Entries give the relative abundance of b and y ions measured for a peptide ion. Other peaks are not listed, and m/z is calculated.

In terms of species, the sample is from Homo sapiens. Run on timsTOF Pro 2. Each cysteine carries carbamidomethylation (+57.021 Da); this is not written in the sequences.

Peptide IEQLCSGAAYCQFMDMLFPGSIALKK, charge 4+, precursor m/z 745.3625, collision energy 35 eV
371.193	34	b3
388.292	23	y3
407.263	24	y8++
459.329	28	y4
480.797	38	y9++
644.307	24	b5
659.445	20	y6
660.373	49	y12++
716.466	44	y7
725.893	36	y13++
788.361	19	b7
799.428	25	y14++
813.519	100	y8
859.398	26	b8
863.457	40	y15++
930.435	31	b9
943.472	28	y16++
960.588	11	y9
1025.004	22	y17++
1060.522	48	y18++
1073.672	27	y10
1093.498	36	b10
1096.041	29	y19++
1204.712	39	y11
1253.529	20	b11
1319.739	14	y12
1381.588	17	b12

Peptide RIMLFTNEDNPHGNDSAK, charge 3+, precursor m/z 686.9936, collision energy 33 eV
218.150	42	y2
270.192	49	b2
305.182	35	y3
364.670	59	y7++
401.233	54	b3
413.196	70	y8++
420.209	26	y4
438.742	32	b7++
470.218	38	y9++
503.263	41	b8++
514.317	26	b4
527.731	79	y10++
534.252	52	y5
560.776	48	b9++
591.273	83	y6
592.252	7	y11++
617.798	23	b10++
649.274	45	y12++
661.385	29	b5
666.324	52	b11++
699.798	52	y13++
728.332	35	y7
734.854	98	b12++
762.433	41	b6
820.386	33	b14++
825.385	40	y8
829.874	20	y15++
876.476	40	b7
877.899	100	b15++
895.394	26	y16++
921.415	56	b16++
939.428	64	y9
956.934	96	b17++
1005.519	38	b8
1054.455	39	y10
1120.546	25	b9
1183.497	21	y11
1234.589	40	b10
1297.540	38	y12

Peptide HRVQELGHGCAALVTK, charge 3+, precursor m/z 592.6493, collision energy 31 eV
248.160	50	y2
325.672	72	b5++
347.229	14	y3
410.725	58	b7++
478.753	8	y9++
479.254	40	b8++
507.263	49	y10++
507.765	92	b9++
521.294	44	b4
531.350	31	y5
563.805	44	y11++
587.780	36	b10++
602.387	38	y6
623.299	90	b11++
628.327	53	y12++
650.337	84	b5
658.817	76	b12++
692.356	34	y13++
715.359	100	b13++
762.418	22	y7
763.421	49	b6
764.894	42	b14++
815.418	10	b15++
819.439	44	y8
820.442	31	b7
1013.520	24	y10
1014.523	32	b9

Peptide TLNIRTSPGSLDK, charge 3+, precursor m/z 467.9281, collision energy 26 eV
262.140	7	y2
519.277	20	y5
537.301	30	y10++
594.323	100	y11++
598.367	19	b5
616.330	28	y6
650.865	45	y12++
786.447	12	b7
804.410	27	y8
940.521	14	b9
960.511	3	y9

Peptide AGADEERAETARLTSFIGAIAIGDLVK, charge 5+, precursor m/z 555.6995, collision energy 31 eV
359.265	33	y3
515.725	62	b10++
531.314	74	y5
644.398	29	y6
715.435	100	y7
736.360	26	b14++
779.876	54	b15++
828.519	20	y8
853.411	50	b16++
938.463	57	b18++
956.578	46	y10
973.982	51	b19++
1030.524	45	b20++

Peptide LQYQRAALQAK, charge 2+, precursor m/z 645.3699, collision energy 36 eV
242.150	99	b2
346.208	78	y3
405.213	100	b3
601.367	68	y6
689.373	54	b5
757.468	44	y7
831.447	38	b7
885.526	57	y8
944.531	60	b8
1048.590	35	y9
1072.590	85	b9
1143.627	61	b10

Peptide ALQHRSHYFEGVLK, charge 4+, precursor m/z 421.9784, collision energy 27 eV
260.197	67	y2
347.193	37	b6++
359.265	68	y3
415.723	57	b7++
416.287	33	y4
450.246	55	b4
497.254	79	b8++
545.329	100	y5
570.789	41	b9++
606.347	20	b5
618.330	57	y10++
663.821	57	b11++
686.860	15	y11++
692.398	39	y6
693.379	40	b6
713.355	25	b12++
750.889	46	y12++
830.438	83	b7
855.461	40	y7
993.501	54	b8

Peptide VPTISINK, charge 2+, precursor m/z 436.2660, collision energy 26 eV
261.156	32	y2
298.176	35	b3
374.240	58	y3
461.272	35	y4
498.292	21	b5
574.356	72	y5
611.376	27	b6
675.404	61	y6
772.456	100	y7

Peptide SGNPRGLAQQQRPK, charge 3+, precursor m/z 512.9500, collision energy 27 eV
244.166	21	y2
341.685	33	b7++
377.204	43	b8++
400.267	24	y3
428.243	40	y7++
441.233	55	b9++
513.296	78	y9++
528.325	39	y4
569.292	51	b11++
639.873	55	y11++
647.342	42	b12++
656.384	100	y5
682.363	25	b7
696.895	17	y12++
725.405	35	y13++
753.400	56	b8
784.442	29	y6
855.480	36	y7
881.459	33	b9
1009.517	22	b10